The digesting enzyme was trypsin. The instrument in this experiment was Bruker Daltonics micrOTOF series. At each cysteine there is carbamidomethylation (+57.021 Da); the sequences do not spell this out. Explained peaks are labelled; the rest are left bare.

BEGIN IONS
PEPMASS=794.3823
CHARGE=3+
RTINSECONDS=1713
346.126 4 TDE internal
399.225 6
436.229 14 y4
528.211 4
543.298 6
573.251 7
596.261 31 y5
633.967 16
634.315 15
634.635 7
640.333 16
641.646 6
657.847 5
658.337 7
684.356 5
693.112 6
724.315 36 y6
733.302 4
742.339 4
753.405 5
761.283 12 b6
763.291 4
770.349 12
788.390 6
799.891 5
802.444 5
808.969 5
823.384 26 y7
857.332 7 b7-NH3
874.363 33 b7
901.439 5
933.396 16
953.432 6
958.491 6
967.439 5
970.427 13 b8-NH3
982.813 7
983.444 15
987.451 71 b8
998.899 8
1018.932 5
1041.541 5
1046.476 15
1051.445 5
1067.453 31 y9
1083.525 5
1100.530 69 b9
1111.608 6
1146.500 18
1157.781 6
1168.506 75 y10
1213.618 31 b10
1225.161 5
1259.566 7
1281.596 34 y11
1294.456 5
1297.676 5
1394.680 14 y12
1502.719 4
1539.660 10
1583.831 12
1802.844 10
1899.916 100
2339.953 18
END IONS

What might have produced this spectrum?
ICDENELLLITDEVQCGFGR
Probability: 99%

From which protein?
Ornithine aminotransferase (P43SY_011641, A0AAD5LZ88, Pythium insidiosum), residues 7 to 26.

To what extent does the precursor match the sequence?
Theoretical m/z 794.3752; mass error +8.9 ppm.